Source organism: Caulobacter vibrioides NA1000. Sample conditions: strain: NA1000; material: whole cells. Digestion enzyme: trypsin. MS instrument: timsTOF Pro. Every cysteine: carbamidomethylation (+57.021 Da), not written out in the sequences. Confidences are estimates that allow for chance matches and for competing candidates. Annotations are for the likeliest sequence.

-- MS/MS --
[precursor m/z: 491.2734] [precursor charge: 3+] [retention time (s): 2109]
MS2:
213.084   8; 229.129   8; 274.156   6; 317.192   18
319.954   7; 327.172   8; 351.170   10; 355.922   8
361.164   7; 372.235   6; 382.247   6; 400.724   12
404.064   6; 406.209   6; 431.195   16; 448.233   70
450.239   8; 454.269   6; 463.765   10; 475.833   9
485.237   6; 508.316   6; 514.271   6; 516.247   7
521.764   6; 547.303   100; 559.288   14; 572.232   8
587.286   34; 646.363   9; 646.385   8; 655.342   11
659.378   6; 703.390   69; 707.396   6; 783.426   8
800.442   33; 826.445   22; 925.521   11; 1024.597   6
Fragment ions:
mz,ion
317.192,y3 +AAR
448.233,y4 +M
547.303,y5 +V
274.156,y5(2+)
646.363,y6 +V
703.390,y7 +G
800.442,y8 +P
400.724,y8(2+)
454.269,b4
826.445,b8
925.521,b9 +V
1024.597,b10 +V
229.129,y2-17
783.426,y8-17
655.342,b6-17
213.084,internal PD
431.195,internal PDFA
Sequence: LKPDFAPGVVMAAR (prob. 0.99)
Elemental formula: C67H110N18O17S | Calculated mass: 1470.8017 Da | Error: -2.3 ppm | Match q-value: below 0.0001 | Protein match: HemY domain membrane protein (CCNA_00073, A0A0H3C3P8) | Position in protein: 261-274 | Species: Caulobacter vibrioides | Neutral mass: 1470.798 Da